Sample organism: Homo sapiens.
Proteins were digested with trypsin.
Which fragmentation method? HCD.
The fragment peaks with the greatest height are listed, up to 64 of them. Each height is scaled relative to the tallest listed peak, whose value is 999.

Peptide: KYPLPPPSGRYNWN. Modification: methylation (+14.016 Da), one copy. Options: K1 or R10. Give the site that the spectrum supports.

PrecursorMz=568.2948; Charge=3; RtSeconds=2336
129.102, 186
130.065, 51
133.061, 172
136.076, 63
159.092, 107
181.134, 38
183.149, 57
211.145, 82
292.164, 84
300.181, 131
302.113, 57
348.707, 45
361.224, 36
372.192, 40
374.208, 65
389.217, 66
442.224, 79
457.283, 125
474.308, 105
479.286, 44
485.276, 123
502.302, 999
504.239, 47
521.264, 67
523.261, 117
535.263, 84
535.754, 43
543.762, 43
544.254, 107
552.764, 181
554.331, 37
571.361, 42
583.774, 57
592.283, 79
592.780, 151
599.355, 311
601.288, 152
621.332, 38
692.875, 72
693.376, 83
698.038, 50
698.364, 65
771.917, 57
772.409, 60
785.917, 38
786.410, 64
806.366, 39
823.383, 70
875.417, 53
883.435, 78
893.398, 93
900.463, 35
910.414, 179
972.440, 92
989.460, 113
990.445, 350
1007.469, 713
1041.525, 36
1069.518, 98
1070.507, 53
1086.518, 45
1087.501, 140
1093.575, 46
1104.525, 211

The site is R10, and the peptide is written KYPLPPPSGR(me)YNWN. With the modification on R10 there is a fit to b4 at 502.302, b5 at 599.355 and y8 at 1007.469; with it on K1 there is not.

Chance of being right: 99%
Ion assignments: 133.061 = y1, 136.076 = imm. Y, 159.092 = imm. W, 183.149 = internal-PL-CO, 211.145 = internal-PL, 292.164 = b2, 300.181 = b5^2, 302.113 = y2-NH3, 348.707 = b6^2, 361.224 = a3, 372.192 = b3-NH3, 374.208 = internal-YPL, 389.217 = b3, 474.308 = a4, 485.276 = b4-NH3, 502.302 = b4, 504.239 = y8^2, 543.762 = y9-H2O^2, 544.254 = y9-NH3^2, 552.764 = y9^2, 571.361 = a5, 592.283 = y10-H2O^2, 592.780 = y10-NH3^2, 599.355 = b5, 601.288 = y10^2, 692.875 = b12^2, 693.376 = b12^2 isotope, 785.917 = b13^2, 806.366 = y6-NH3, 823.383 = y6, 893.398 = y7-NH3, 910.414 = y7, 989.460 = y8-H2O, 990.445 = y8-NH3, 1007.469 = y8, 1086.518 = y9-H2O, 1087.501 = y9-NH3, 1104.525 = y9